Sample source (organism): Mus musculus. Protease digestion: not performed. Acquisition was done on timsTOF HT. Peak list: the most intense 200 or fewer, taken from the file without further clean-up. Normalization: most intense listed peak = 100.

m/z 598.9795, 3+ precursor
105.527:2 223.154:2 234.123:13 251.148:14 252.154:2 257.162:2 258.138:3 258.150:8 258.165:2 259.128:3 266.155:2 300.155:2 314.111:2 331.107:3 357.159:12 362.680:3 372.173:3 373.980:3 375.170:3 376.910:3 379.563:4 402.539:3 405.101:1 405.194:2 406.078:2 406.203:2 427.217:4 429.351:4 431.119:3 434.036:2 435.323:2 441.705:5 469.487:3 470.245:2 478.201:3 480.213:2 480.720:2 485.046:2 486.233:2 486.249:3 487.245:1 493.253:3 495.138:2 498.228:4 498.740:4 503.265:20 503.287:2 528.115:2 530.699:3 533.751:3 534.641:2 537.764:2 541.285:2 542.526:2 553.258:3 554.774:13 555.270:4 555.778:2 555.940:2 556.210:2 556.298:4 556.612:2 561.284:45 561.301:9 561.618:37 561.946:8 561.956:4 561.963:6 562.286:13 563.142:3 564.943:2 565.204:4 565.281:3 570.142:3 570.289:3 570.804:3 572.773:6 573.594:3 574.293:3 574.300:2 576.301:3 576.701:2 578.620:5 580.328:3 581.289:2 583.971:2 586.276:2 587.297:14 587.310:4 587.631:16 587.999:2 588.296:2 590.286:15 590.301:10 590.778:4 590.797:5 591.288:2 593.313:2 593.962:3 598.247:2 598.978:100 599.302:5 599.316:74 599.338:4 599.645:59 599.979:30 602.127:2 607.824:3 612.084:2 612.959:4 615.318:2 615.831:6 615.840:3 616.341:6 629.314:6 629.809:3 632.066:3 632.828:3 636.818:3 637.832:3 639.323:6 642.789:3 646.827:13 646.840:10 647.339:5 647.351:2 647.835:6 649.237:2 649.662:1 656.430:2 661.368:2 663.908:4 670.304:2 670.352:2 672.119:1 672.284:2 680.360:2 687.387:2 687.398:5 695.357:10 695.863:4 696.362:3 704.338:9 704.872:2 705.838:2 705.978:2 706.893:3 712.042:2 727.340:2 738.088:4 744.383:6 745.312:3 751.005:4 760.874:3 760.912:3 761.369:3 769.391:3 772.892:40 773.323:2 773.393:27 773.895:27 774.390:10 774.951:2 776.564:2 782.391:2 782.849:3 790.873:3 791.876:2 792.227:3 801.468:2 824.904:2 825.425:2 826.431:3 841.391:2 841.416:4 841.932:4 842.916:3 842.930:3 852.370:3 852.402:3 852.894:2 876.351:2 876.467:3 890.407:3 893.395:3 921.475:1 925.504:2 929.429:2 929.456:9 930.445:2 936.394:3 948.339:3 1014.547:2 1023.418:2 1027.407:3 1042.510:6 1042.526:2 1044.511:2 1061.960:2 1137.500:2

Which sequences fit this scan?
1) LHGEESRADIAIPMQK (confident, 99%)

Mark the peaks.
406.203 (y3) | 503.265 (y4) | 616.341 (y5) | 687.398 (y6) | 744.383 (y13(2+)) | 772.892 (y14(2+)) | 841.416 (y15(2+)) | 251.148 (b2) | 405.194 (b7(2+)) | 498.228 (b9(2+)) | 554.774 (b10(2+)) | 590.286 (b11(2+)) | 646.827 (b12(2+)) | 695.357 (b13(2+)) | 760.874 (b14(2+)) | 824.904 (b15(2+)) | 257.162 (y2-18) | 258.150 (y2-17) | 486.233 (y4-17) | 670.352 (y6-17) | 581.289 (b11-18(2+)) | 637.832 (b12-18(2+)) | 223.154 (a2) | 598.978 (parent(3+)) | 300.155 (internal-ADI) | 357.159 (internal-PMQ) | 252.154 (b2 isotope) | 599.316 (parent(3+) isotope) | 599.645 (parent(3+) 2nd isotope) | 599.979 (parent(3+) 3rd isotope) | 695.863 (b13(2+) isotope) | 696.362 (b13(2+) 2nd isotope) | 761.369 (b14(2+) isotope) | 773.393 (y14(2+) isotope) | 773.895 (y14(2+) 2nd isotope)
Likely interfering peptide: TDTEDKGEFLSEGGGVR/3 at m/z 599.61, with 574.293 (y6) | 876.351 (b8) | 921.475 (y9) | 1023.418 (b9)